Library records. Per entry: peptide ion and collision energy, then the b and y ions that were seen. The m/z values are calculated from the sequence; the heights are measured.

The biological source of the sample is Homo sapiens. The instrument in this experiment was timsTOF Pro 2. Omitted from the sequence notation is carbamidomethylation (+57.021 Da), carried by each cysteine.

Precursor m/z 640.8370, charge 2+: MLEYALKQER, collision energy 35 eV
245.132 30 b2
304.162 46 y2
374.174 30 b3
432.220 38 y3
537.238 21 b4
560.315 75 y4
608.275 15 b5
673.399 75 y5
744.436 51 y6
907.500 100 y7
1036.542 57 y8
1149.626 13 y9

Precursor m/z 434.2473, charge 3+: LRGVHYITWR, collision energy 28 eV
270.192 30 b2
327.214 34 b3
361.198 7 y2
426.282 41 b4
462.246 81 y3
563.341 100 b5
575.330 87 y4
726.405 34 b6
738.393 25 y5
974.521 17 y7

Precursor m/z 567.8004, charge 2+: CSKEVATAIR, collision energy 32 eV
248.070 47 b2
359.240 20 y3
376.165 43 b3
460.288 100 y4
505.208 53 b4
531.325 75 y5
604.276 9 b5
630.393 58 y6
675.313 18 b6
759.436 59 y7
776.361 24 b7
887.531 38 y8

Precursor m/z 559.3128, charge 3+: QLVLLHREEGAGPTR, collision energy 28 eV
430.241 100 y4
555.276 81 y10^2
611.818 61 y11^2
668.360 77 y12^2
687.342 45 y7
717.894 79 y13^2
816.385 37 y8

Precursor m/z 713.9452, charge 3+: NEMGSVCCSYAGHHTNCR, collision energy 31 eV
519.187 53 b5
558.244 100 y9^2
681.775 65 y11^2
687.299 44 y5
811.324 87 y13^2
854.841 61 y14^2
881.380 16 y7
883.351 18 y15^2
948.871 19 y16^2
1115.480 16 y9

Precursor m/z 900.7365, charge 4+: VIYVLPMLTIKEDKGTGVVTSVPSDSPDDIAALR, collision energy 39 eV
376.223 66 b3
430.277 13 y4
435.738 36 y8^2
475.292 61 b4
479.254 11 y9^2
543.361 40 y5
588.376 28 b5
628.810 100 y12^2
658.388 19 y6
678.344 19 y13^2
685.428 5 b6
870.468 36 y8
871.452 20 y17^2
929.553 27 b8
957.500 13 y9
1029.089 24 b19^2
1030.601 5 b9
1072.527 6 y10
1079.613 10 b20^2
1100.558 24 y22^2
1159.559 34 y11
1172.663 6 b22^2
1256.612 77 y12
1322.219 14 b25^2
1355.680 24 y13
1471.775 28 b28^2
1506.781 15 y29^2
1543.760 11 y15

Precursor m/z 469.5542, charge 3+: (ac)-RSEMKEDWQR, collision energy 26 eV
402.189 22 b6^2
431.214 97 y6^2
496.735 33 y7^2
561.256 43 y8^2
674.329 100 b5
861.421 32 y6
918.399 14 b7
992.462 55 y7

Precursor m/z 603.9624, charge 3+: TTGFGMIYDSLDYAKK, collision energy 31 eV
275.208 65 y2
346.245 38 y3
407.193 54 b4
412.729 60 y7^2
470.243 58 y8^2
509.308 98 y4
551.774 83 y9^2
595.254 37 b6
608.316 12 y10^2
624.335 14 y5
702.347 43 y12^2
708.339 13 b7
737.419 56 y6
775.882 20 y13^2
824.451 83 y7
939.478 68 y8
1102.542 100 y9
1215.626 25 y10
1346.666 32 y11
1403.688 36 y12

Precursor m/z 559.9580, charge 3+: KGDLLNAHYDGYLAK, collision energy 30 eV
331.234 12 y3
414.235 29 b4
425.233 41 b8^2
483.738 79 y8^2
506.764 27 b9^2
527.319 63 b5
551.319 34 y5
564.278 99 b10^2
576.278 71 y10^2
592.788 80 b11^2
666.346 51 y6
712.399 43 b7
730.862 48 b13^2
775.386 68 y14^2
829.409 32 y7
849.458 100 b8
966.468 13 y8
1151.548 96 y10
1264.632 59 y11

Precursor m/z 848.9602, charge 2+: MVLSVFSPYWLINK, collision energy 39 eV
231.116 38 b2
261.156 67 y2
344.200 15 b3
374.240 100 y3
431.232 56 b4
487.324 88 y4
530.301 36 b5
673.403 52 y5
677.369 70 b6
764.401 21 b7
836.466 17 y6
933.519 15 y7
1020.551 55 y8
1167.620 47 y9
1266.688 98 y10
1323.681 42 b11
1353.720 17 y11
1466.804 35 y12